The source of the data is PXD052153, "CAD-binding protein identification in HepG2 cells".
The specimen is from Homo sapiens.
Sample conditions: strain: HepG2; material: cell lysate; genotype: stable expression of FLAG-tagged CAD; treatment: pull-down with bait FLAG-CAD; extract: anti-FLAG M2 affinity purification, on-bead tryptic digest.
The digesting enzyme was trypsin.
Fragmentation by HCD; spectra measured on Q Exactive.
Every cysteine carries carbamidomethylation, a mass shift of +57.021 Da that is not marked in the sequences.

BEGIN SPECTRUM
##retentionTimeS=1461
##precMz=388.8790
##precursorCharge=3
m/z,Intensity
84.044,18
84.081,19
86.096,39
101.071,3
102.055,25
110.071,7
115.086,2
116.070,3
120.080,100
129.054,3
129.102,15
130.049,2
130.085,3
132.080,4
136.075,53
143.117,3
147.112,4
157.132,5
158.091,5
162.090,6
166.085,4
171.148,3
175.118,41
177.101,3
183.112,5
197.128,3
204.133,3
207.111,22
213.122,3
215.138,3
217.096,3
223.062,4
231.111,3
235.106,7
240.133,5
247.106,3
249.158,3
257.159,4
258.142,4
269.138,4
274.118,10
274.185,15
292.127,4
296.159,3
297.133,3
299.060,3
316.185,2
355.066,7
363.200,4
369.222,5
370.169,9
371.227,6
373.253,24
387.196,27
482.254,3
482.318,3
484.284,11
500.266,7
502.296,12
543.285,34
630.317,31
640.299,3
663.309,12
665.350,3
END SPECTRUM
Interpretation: KEIEYEVVR
Conf.: secure, 99%
Next best: none in contention
Formula: C52H85N13O17; Precursor mass error: -3.0 ppm; Share of listed intensity explained: 42%; Bonds covered: 7 of 8; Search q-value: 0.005; Measured neutral mass: 1163.615 Da; Cleavage: one end was not made by the enzyme; Order taken from the database: K1-E2
Annotated peaks: y1 = 175.118, y2 = 274.185, y3 = 373.253, y4 = 502.296, y5 = 665.350, b2 = 258.142, b3 = 371.227, b4 = 500.266, y1-NH3 = 158.091, y2-NH3 = 257.159, y4-H2O = 484.284, b2-H2O = 240.133, b4-H2O = 482.254, immonium E-H2O = 84.044, immonium K-NH3 = 84.081, immonium L/I = 86.096, immonium E = 102.055, immonium Y = 136.075